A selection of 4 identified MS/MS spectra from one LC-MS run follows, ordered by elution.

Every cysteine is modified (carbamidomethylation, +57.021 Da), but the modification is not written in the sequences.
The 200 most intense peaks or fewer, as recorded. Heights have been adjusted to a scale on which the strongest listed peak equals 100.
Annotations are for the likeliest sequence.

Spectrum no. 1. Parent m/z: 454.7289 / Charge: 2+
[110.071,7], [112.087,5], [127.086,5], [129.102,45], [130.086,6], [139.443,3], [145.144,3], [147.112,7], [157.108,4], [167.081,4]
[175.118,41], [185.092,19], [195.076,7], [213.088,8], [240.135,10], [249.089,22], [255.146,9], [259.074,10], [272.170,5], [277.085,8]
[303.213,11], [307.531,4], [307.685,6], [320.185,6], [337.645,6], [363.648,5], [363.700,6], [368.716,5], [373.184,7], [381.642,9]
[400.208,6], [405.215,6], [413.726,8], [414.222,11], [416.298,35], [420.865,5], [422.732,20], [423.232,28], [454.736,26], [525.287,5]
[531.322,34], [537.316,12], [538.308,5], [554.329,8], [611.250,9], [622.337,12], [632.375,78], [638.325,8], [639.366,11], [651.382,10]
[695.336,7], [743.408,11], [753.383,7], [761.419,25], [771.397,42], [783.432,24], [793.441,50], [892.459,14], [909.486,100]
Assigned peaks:
ion	m/z
y1 +R	175.12
y2 +K	303.21
y3 +I	416.30
y4 +D	531.32
y5 +T	632.38
y6 +E	761.42
b2 +M(+15.99)E	277.09
y1-H2O	157.11
y5-H2O^2	307.69
y6-H2O	743.41
b2-CH4SO	213.09
b2-H2O	259.07
a2	249.09
precursor-CH4SO^2	422.73
immonium R-NH3	112.09
Assignment: M(+15.99)ETDIKR
How sure: 98%
Theoretical neutral mass: 907.4433 Da

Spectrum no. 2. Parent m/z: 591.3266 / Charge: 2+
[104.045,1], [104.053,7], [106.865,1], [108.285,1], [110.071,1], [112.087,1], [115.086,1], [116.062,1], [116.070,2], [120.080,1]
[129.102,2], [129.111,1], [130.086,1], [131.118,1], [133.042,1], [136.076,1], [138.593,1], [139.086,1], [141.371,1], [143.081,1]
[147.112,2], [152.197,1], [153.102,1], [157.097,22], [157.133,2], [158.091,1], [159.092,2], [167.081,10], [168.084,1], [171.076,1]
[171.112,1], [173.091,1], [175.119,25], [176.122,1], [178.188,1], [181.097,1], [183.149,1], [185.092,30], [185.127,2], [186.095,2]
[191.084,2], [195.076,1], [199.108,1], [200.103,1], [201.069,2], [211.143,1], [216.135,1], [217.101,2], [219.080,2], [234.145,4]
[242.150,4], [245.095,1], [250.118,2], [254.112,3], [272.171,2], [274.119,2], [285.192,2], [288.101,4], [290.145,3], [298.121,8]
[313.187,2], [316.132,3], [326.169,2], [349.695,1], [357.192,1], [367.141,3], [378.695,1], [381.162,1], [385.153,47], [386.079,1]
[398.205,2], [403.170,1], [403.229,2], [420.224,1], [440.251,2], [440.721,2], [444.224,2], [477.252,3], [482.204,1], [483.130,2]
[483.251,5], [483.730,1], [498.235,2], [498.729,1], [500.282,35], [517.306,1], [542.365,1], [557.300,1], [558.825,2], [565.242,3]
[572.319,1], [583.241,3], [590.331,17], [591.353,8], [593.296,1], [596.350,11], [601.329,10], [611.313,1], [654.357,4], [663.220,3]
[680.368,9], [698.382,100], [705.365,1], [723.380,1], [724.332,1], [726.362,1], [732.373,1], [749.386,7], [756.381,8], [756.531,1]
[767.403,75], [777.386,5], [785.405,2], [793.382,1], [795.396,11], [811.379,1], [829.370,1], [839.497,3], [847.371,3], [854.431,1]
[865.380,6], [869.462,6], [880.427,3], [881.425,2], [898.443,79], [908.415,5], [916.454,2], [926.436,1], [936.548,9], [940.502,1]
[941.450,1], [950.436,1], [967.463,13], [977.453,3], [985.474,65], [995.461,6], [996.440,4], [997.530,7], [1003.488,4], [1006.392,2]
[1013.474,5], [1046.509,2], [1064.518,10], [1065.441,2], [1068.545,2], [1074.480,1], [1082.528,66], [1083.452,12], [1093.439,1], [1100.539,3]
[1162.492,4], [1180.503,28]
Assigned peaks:
ion	m/z
y1 +R	175.12
y2 +P	272.17
y5 +PQV	596.35
y6 +C	756.38
y6^2	378.70
y7 +L	869.46
y8 +A	940.50
y9 +G	997.53
b2 +LA	185.13
b3 +G	242.15
b4 +A	313.19
y1-NH3	158.09
a2	157.13
a4	285.19
immonium R-NH3	112.09
immonium C(cam)	133.04
y1+i	176.12
Assignment: LAGALCPQVPR
How sure: 90%
Theoretical neutral mass: 1180.6387 Da

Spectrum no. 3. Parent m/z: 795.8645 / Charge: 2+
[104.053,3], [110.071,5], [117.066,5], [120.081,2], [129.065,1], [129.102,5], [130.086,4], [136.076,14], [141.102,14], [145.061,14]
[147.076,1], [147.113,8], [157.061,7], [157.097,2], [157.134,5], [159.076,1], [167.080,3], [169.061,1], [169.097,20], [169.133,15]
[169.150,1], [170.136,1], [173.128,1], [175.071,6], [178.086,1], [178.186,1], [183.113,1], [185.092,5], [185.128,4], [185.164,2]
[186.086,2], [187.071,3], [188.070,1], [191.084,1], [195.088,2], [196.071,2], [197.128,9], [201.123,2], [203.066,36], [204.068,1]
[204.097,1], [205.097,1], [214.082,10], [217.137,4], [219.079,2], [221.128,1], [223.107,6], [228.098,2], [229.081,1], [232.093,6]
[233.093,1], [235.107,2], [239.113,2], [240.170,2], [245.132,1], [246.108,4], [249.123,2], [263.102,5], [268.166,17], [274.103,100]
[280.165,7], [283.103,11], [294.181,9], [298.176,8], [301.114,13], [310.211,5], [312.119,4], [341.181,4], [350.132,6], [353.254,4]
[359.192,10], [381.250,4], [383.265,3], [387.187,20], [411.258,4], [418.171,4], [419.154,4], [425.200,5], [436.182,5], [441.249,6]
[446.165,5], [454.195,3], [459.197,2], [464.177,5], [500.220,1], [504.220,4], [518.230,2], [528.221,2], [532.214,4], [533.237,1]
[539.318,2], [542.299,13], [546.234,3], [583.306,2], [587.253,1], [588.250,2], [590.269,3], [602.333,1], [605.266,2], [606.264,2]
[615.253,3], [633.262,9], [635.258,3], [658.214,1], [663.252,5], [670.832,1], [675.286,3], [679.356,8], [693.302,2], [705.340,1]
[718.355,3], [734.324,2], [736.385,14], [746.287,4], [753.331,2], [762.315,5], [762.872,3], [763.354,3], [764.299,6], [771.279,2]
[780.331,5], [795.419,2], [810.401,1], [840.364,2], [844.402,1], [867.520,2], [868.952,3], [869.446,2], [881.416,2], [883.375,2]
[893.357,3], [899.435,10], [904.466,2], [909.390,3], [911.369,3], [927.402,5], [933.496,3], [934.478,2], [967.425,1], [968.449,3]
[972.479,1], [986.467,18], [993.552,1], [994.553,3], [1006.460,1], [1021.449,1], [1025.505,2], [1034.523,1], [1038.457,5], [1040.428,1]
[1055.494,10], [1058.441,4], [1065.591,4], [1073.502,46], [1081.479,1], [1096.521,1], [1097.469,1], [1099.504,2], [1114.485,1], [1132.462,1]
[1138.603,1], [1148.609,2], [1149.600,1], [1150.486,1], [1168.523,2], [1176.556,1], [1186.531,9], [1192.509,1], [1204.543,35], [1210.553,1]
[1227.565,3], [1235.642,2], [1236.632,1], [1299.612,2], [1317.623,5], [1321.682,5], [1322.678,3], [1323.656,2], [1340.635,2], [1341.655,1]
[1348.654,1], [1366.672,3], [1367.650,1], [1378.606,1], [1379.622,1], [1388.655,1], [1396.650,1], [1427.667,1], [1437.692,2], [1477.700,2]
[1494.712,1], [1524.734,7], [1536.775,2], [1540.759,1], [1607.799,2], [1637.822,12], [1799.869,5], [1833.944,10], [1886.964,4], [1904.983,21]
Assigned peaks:
ion	m/z
y1 +K	147.11
y2 +F	294.18
y3 +F	441.25
y4 +T	542.30
y5 +H	679.36
y7 +YG	899.44
y8 +S	986.47
y9 +S	1073.50
y10 +M	1204.54
y11 +L	1317.62
y12 +A	1388.66
b2 +SD	203.07
b3 +A	274.10
b4 +L	387.19
b5 +M	518.23
b11	1150.49
y1-H2O	129.10
y1-NH3	130.09
y9-H2O	1055.49
y10-H2O	1186.53
y11-H2O	1299.61
b5-H2O	500.22
b6-H2O	587.25
b11-H2O	1132.46
a2	175.07
a3	246.11
a4	359.19
AL-CO internal	157.13
DA-CO internal	159.08
AL internal	185.13
DA internal	187.07
MS-CO internal	191.08
GH internal	195.09
LM-CO internal	217.14
MS internal	219.08
TF-CO internal	221.13
HT internal	239.11
LM internal	245.13
TF internal	249.12
YGHT internal	459.20
immonium M	104.05
immonium H	110.07
immonium F	120.08
immonium Y	136.08
b2+i	204.07
Assignment: SDALMSSYGHTFFK
How sure: 99%
Theoretical neutral mass: 1589.7184 Da

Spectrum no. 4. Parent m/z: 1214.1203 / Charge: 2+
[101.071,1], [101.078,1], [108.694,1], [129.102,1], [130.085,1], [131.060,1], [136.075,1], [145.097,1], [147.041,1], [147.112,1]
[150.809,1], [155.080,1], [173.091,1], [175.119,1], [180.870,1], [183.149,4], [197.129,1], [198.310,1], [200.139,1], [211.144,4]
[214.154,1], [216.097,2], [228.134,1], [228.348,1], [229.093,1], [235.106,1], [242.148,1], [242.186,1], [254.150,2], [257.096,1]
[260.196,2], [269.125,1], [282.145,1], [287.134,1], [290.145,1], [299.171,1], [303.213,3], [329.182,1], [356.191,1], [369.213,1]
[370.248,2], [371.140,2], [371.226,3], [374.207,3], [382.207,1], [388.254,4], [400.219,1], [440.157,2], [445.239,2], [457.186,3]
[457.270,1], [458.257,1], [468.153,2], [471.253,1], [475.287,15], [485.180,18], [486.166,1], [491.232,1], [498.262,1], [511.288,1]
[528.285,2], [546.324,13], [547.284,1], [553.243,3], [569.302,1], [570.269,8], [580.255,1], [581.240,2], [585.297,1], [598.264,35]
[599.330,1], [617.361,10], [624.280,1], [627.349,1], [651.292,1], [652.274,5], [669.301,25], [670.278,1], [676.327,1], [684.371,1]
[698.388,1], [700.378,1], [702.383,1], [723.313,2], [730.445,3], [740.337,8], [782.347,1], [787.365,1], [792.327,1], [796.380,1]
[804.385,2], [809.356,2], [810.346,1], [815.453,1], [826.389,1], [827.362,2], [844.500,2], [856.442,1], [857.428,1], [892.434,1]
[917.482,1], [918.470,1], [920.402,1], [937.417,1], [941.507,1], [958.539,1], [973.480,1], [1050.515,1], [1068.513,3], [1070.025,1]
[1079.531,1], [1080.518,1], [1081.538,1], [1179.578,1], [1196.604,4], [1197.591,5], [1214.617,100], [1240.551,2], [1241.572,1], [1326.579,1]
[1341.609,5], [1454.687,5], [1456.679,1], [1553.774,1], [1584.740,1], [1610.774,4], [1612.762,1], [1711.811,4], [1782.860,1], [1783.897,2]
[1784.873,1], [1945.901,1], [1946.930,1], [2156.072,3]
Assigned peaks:
ion	m/z
y1 +K	147.11
y2 +R	303.21
y4 +ED	547.28
y5 +E	676.33
y6 +Q	804.39
y7 +I	917.48
y8 +Y	1080.52
y9 +C	1240.55
y10 +T	1341.61
y11 +L	1454.69
y12 +V	1553.77
y13 +G	1610.77
y14 +T	1711.81
y15 +A	1782.86
y16 +Y	1945.90
y16^2	973.48
y18 +PI	2156.07
b2 +AT	173.09
b4 +VP	369.21
y1-H2O	129.10
y1-NH3	130.09
y6-NH3	787.37
y18-NH3^2	1070.03
b2-H2O	155.08
b3-H2O	254.15
b6-H2O	627.35
b7-H2O	698.39
b9-H2O	856.44
a2	145.10
immonium Q	101.07
immonium Y	136.08
Assignment: ATVPIYATGVLTCYIQEEDRK
How sure: 90%
Theoretical neutral mass: 2426.2152 Da

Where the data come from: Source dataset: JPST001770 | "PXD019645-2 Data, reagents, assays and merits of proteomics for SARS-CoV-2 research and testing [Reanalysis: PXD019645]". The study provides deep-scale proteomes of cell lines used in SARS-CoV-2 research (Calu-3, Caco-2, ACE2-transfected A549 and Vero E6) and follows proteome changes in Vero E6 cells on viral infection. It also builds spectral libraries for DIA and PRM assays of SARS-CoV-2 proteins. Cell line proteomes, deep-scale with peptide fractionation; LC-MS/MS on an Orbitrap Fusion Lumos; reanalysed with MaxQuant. Cleavage enzyme: trypsin. Instrument: Orbitrap Fusion Lumos.